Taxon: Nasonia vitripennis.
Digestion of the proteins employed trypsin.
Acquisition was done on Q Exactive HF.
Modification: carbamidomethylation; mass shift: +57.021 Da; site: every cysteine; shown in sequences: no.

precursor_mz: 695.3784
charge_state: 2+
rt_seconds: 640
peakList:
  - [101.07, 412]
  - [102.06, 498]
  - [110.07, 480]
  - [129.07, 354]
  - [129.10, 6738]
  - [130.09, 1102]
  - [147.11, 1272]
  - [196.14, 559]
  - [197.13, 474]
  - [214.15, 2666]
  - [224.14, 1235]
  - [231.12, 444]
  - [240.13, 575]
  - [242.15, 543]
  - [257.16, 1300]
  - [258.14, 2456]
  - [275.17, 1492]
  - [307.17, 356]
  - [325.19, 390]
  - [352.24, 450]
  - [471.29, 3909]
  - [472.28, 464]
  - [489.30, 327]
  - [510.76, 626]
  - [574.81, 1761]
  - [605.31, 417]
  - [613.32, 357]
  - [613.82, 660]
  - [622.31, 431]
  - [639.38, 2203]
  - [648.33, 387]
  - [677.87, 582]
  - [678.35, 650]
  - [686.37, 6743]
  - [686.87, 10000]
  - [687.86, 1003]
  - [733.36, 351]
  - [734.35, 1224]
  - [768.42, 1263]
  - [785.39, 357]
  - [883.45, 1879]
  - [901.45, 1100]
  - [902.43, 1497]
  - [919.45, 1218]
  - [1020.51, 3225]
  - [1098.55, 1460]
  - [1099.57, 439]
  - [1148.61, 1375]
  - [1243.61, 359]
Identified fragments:
  101.07 a1+
  102.06 imm(E)
  110.07 imm(H)
  129.10 y1-H2O+
  130.09 y1-NH3+
  147.11 y1+
  197.13 PV internal
  214.15 a2+
  224.14 b2-H2O+
  242.15 b2+
  257.16 y2-H2O+
  258.14 y2-NH3+
  275.17 y2+
  325.19 PVQ internal
  352.24 b3-H2O+
  471.29 y4+
  489.30 b4-H2O+
  510.76 y9++
  574.81 y10++
  605.31 b5-NH3+
  613.32 b11-H2O++
  613.82 b11-NH3++
  622.31 b11++
  639.38 y6+
  686.37 parent-H2O++
  686.87 parent-NH3++
  733.36 b6-H2O+
  734.35 b6-NH3+
  768.42 y7+
  883.45 y8+
  901.45 b8-H2O+
  902.43 b8-NH3+
  919.45 b8+
  1020.51 y9+
  1098.55 b10-NH3+
  1148.61 y10+
Top hit: QIKHDEPAPVQK
Confidence: 99%
Chemical formula: C61H100N18O19
Calculated mass: 1388.7412 Da
Bond coverage: 8 of 11